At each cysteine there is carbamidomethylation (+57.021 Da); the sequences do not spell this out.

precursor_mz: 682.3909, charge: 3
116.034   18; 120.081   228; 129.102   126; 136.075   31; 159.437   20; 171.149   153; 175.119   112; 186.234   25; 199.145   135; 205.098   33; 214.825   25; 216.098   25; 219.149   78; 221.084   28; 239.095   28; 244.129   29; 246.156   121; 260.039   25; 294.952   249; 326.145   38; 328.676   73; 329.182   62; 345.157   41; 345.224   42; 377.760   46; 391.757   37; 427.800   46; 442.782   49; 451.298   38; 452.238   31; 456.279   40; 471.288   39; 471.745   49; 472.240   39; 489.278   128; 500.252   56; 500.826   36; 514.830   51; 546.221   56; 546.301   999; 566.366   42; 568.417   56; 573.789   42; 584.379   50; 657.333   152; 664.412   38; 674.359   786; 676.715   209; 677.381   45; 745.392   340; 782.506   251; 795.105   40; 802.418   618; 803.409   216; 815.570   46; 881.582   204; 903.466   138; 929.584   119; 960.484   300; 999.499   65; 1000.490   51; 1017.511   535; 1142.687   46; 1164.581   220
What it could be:
1. VDKKLVVVFGGTGAQGGSVAR - confident, 99%
Modified residues: none; Monoisotopic mass: 2044.1429 Da; From protein: NmrA-like family domain-containing protein 1 (NMRAL1, Q9HBL8); Protein's organism: Homo sapiens; Precursor neutral mass: 2044.151 Da; Stretches of unproven order: V1-K4, G17-S18
Ion assignments:
imm. F	120.081
VV-CO internal	171.149
y1	175.119
VV internal	199.145
FG internal	205.098
GGT internal	216.098
DK internal	244.129
y2	246.156
y7-H2O 2+	328.676
y3	345.224
b7 2+	391.757
y10 2+	452.238
b4	471.288
y11-H2O 2+	471.745
y11-NH3 2+	472.240
y5	489.278
y12-H2O 2+	500.252
b9 2+	514.830
y6	546.301
b5-H2O	566.366
y13-H2O 2+	573.789
b5	584.379
y7-NH3	657.333
y7	674.359
parent-NH3 3+	676.715
y8	745.392
b7	782.506
y9	802.418
b8	881.582
y10	903.466
y11	960.484
y12-H2O	999.499
y12-NH3	1000.490
y12	1017.511
b11	1142.687
y13	1164.581

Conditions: Sample origin: Homo sapiens. The protease here was trypsin. How were the ions fragmented? By HCD.